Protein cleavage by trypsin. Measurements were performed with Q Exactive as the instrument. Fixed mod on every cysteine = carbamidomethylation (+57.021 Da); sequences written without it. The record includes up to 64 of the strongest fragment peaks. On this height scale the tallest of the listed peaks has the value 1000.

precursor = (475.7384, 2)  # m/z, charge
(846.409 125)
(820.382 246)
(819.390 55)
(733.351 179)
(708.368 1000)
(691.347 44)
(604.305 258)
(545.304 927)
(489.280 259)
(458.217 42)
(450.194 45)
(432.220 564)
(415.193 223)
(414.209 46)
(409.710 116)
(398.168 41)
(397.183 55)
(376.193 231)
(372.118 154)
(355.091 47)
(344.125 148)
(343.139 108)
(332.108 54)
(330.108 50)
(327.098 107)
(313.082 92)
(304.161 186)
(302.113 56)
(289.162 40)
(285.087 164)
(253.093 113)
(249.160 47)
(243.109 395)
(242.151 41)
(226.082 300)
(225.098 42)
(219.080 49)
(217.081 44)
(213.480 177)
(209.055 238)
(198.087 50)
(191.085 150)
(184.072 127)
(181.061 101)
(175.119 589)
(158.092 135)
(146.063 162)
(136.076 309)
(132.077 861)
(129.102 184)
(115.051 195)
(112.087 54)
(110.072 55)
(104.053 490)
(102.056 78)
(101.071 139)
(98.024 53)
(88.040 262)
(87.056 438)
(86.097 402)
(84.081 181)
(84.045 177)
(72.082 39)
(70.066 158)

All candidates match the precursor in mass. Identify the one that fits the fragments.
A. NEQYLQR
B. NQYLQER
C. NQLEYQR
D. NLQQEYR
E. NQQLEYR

B - NQYLQER. The b and y ions that match come to 1 for A, 6 for B, 3 for C, 1 for D and 3 for E.

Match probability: 99%
Peaks accounted for:
* 175.119 = y1
* 304.161 = y2
* 432.220 = y3
* 545.304 = y4
* 708.368 = y5
* 243.109 = b2
* 158.092 = y1-NH3
* 414.209 = y3-H2O
* 415.193 = y3-NH3
* 691.347 = y5-NH3
* 409.710 = y6-H2O(2+)
* 225.098 = b2-H2O
* 226.082 = b2-NH3
* 87.056 = a1
* 242.151 = internal LQ
* 84.045 = E-H2O immonium
* 86.097 = L/I immonium
* 101.071 = Q immonium
* 102.056 = E immonium
* 112.087 = R-NH3 immonium
* 136.076 = Y immonium
Likely co-fragmented peptide: MSEDLSGGR [z=2] - b2 219.080, y3 289.162, y4 376.193, y5 489.280, y6 604.305, y7 733.351, y8 820.382